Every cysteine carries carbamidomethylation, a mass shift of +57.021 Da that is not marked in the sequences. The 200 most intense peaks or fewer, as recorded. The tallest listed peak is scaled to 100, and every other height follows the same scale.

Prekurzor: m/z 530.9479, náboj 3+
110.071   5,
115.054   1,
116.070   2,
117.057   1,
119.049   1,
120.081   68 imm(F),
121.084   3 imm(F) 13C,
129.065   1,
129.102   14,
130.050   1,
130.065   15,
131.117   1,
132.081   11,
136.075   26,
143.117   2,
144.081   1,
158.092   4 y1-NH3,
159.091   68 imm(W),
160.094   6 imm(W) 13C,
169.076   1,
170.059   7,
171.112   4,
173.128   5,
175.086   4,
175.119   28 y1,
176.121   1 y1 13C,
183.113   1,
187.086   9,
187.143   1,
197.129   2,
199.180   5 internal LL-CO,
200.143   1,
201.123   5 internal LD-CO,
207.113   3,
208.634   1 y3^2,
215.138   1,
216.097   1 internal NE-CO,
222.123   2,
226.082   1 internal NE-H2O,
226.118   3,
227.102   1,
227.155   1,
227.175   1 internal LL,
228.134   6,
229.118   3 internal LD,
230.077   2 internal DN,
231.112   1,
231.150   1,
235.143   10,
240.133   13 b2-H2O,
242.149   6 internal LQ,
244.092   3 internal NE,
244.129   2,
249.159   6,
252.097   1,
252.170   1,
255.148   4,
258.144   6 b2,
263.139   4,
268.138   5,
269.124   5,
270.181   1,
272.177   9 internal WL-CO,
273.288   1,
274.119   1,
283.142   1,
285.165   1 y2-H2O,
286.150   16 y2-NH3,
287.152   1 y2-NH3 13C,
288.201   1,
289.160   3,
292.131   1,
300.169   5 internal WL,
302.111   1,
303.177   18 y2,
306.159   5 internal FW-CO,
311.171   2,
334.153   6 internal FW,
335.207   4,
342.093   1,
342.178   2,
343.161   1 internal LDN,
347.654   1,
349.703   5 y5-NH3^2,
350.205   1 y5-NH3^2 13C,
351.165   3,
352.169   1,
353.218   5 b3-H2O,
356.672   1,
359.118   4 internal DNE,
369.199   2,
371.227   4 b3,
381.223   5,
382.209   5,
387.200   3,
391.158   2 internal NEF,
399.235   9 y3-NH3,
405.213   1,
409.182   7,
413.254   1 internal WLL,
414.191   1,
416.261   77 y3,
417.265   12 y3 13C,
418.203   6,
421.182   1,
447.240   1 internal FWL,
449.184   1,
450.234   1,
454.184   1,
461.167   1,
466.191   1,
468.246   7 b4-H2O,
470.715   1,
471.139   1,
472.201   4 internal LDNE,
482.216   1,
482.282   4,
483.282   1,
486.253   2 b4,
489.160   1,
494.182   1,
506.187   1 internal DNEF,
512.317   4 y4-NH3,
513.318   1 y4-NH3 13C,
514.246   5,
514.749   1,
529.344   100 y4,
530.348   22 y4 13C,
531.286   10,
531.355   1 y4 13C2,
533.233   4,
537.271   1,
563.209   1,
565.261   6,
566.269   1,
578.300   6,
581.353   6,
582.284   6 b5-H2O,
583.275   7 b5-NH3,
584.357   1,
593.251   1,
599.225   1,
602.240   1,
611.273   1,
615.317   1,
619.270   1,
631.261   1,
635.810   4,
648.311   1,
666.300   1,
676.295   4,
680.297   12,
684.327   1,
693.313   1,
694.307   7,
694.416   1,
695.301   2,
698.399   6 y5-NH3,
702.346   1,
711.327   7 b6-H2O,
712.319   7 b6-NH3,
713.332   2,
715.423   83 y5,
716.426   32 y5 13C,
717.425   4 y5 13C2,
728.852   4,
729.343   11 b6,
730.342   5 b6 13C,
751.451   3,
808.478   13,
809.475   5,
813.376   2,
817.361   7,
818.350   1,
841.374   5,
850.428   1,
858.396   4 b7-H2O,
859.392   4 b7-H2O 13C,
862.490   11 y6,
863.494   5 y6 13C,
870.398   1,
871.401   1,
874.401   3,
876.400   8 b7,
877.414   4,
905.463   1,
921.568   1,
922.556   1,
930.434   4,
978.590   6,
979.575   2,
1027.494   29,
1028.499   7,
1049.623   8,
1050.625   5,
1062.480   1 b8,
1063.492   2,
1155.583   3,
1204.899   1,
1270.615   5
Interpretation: EKLDNEFWLLQR
Reliability: 99%
Chemical formula: C73H111N19O21
Monoisotopic mass: 1589.8202 Da
Intensity explained: 62%
Backbone bonds with an ion: 9 of 11
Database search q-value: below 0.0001
Source protein: Transmembrane protein 143 (MEDL_32206, A0A8S3SL11)
Residues: 150-161
Species: Mytilus edulis
Neutral mass: 1589.822 Da

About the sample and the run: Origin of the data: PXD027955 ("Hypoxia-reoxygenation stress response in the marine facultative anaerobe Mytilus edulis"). In terms of species, the sample is from Mytilus edulis. The sample: material: digestive gland mitochondria; extract: phosphoprotein enrichment; treatment: hypoxia-reoxygenation (10 min anoxia, 15 min reoxygenation). The protease here was trypsin. The instrument in this experiment was Q Exactive.